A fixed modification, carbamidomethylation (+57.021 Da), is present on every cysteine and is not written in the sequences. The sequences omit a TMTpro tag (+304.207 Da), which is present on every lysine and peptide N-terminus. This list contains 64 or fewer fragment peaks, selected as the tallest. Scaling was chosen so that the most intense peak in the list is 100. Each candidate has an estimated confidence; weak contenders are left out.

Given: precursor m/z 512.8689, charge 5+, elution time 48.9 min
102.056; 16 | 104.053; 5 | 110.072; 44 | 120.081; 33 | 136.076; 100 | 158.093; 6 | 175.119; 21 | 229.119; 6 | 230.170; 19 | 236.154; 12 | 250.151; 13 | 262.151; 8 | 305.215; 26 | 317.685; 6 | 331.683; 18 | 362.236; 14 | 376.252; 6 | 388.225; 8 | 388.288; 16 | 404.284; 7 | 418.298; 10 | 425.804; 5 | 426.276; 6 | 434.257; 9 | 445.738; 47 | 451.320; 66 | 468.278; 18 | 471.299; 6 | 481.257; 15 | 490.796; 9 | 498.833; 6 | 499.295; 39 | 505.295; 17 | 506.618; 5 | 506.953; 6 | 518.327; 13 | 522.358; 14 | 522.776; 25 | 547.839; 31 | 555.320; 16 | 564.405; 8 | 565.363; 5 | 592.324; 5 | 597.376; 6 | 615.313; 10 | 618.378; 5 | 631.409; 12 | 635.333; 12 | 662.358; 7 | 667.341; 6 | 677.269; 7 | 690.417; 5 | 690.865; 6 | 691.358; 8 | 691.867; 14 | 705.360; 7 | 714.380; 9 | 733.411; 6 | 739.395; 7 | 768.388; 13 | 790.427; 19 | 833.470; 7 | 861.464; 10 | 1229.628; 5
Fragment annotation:
mz,ion
175.119,y_1 +R
426.276,y_4²⁺ +MIK
490.796,y_5²⁺ +E
555.320,y_6²⁺ +E
635.333,y_7²⁺ +C
362.236,b_1 +G
499.295,b_2 +H
250.151,b_2²⁺
662.358,b_3 +Y
331.683,b_3²⁺
388.225,b_4²⁺ +L
445.738,b_5²⁺ +N[Deamidated]
481.257,b_6²⁺ +A
158.093,y_1-NH3
705.360,y_9-H2O²⁺
522.776,b_7-H2O²⁺
471.299,a_2
229.119,internal LN[Deamidated]
102.056,imm. E
104.053,imm. M
110.072,imm. H
136.076,imm. Y
305.215,intact tag
Assignment: GHYLN[Deamidated]ATAGTCEEMIKR
Confidence in the match: tentative
Runners-up: GHYLN[Deamidated]ATAGTCEEMLKR (tentative)

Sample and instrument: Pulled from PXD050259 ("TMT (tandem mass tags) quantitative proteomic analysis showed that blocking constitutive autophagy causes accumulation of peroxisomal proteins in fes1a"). Sample origin: Arabidopsis thaliana. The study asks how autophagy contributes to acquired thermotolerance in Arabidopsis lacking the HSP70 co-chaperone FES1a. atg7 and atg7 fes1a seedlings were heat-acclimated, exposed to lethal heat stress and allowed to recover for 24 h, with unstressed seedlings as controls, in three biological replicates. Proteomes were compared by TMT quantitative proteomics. Conditions of this sample: material: seedlings; medium: MS solid medium. Enzyme: trypsin. Which instrument and fragmentation? Q Exactive HF and HCD.